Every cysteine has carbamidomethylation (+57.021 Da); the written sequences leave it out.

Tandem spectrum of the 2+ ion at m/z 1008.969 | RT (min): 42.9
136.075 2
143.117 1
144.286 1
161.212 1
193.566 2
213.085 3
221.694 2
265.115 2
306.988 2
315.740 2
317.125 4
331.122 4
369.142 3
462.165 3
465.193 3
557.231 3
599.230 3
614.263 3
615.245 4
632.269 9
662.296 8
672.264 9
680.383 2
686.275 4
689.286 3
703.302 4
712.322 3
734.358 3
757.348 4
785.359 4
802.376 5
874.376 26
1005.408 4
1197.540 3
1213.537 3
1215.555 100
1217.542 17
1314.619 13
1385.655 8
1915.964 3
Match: GISENMAVPLMPDQ[Deamidated]QEEK - 0.45; GISENMAVPLMPDQQ[Deamidated]EEK - 0.40
Protein's organism: Homo sapiens | Measured neutral mass: 2015.923 Da
Peaks accounted for for the first candidate: y10+ 1215.555; y7+ 874.376; y11+ 1314.619; b6+ 632.269; y5+ 662.296; y12+ 1385.655; b8+ 802.376; int NMA 317.125; b7-NH3+ 686.275; b7+ 703.302; b6-NH3+ 615.245; y8+ 1005.408; int SEN 331.122; y10-H2O+ 1197.540; int PDQ[Deamidated]QE 599.230; b6-H2O+ 614.263; int PD 213.085; int SENM 462.165; a2+ 143.117

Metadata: The material is from Homo sapiens. Peptide fragmentation: HCD.